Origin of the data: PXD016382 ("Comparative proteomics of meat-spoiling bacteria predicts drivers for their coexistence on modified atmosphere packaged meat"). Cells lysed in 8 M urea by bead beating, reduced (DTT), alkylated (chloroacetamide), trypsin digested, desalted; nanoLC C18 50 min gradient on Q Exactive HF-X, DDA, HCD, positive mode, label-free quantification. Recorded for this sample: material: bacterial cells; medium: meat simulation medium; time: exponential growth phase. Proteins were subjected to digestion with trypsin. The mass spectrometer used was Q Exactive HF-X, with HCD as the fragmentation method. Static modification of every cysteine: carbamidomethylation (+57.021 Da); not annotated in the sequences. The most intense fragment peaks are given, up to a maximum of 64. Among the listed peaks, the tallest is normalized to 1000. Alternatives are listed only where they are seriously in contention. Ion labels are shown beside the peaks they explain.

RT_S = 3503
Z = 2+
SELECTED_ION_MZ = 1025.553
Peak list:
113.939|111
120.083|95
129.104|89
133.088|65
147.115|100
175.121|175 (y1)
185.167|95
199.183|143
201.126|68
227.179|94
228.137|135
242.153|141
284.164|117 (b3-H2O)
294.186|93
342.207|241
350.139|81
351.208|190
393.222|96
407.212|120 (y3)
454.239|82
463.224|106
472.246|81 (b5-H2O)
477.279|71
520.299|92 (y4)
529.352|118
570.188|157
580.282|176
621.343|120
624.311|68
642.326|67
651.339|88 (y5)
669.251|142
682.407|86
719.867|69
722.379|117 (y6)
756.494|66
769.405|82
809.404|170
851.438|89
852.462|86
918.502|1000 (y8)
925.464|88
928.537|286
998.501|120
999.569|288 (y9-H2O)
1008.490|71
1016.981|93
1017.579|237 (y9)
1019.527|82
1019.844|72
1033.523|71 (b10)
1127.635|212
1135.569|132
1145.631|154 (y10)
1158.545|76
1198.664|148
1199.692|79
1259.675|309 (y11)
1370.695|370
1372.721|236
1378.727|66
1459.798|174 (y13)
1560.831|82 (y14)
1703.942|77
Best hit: STISTTSLNQVPVAMIMTR
Reliability: 99%
Runners-up: none in contention
Modifications: none
Formula: C86H152N24O29S2
Matched intensity: 35%
Bonds covered: 11 of 18
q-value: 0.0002
Protein: Transcriptional repressor CcpN (CKN69_09700, A0A2R8A0N5)
Location: 128-146
Precursor neutral mass: 2049.091 Da
Order not shown by the fragments: S1-T5, S7-L8, P12-V13, M17-T18